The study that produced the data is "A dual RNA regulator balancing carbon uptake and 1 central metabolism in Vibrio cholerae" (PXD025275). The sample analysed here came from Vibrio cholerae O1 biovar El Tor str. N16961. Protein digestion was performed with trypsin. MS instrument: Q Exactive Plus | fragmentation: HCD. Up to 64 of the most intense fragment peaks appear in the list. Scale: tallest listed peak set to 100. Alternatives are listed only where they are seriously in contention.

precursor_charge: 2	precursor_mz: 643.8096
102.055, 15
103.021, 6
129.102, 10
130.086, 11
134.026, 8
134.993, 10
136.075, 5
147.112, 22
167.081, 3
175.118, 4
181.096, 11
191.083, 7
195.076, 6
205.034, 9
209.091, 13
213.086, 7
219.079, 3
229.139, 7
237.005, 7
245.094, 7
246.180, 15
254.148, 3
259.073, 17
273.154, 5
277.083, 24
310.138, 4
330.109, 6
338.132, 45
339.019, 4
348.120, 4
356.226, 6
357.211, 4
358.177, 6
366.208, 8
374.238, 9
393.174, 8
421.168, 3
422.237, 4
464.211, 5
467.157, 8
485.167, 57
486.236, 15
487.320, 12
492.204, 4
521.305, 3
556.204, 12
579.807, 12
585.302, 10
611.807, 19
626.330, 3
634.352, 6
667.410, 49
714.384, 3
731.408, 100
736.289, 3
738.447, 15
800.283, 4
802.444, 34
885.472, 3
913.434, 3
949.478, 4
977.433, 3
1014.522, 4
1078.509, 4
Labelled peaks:
| m/z | ion |
|---|---|
| 147.112 | y1 |
| 246.180 | y2 |
| 374.238 | y3 |
| 487.320 | y4 |
| 634.352 | y5 |
| 731.408 | y6 |
| 366.208 | y6(2+) |
| 802.444 | y7 |
| 949.478 | y8 |
| 209.091 | b2 |
| 338.132 | b3 |
| 485.167 | b4 |
| 556.204 | b5 |
| 129.102 | y1-H2O |
| 130.086 | y1-NH3 |
| 356.226 | y3-H2O |
| 357.211 | y3-NH3 |
| 667.410 | y6-CH4SO |
| 714.384 | y6-NH3 |
| 738.447 | y7-CH4SO |
| 1014.522 | y9-CH4SO |
| 191.083 | b2-H2O |
| 421.168 | b4-CH4SO |
| 467.157 | b4-H2O |
| 492.204 | b5-CH4SO |
| 736.289 | b7-CH4SO |
| 977.433 | b9-CH4SO |
| 181.096 | a2 |
| 310.138 | a3 |
| 611.807 | p-CH4SO(2+) |
| 219.079 | int. M(ox)A |
| 245.094 | int. PM(ox) |
| 259.073 | int. EM(ox)-H2O |
| 277.083 | int. EM(ox) |
| 330.109 | int. EM(ox)A-H2O |
| 348.120 | int. EM(ox)A |
| 358.177 | int. PM(ox)L |
| 486.236 | int. PM(ox)LQ |
| 585.302 | int. PM(ox)LQV |
| 102.055 | imm E |
Potential peptides:
- (pyro)-QPEM(ox)APM(ox)LQVK - 99%
Calculated mass: 1285.6046 Da
Mass error: +0.0 ppm
Neutral mass: 1285.605 Da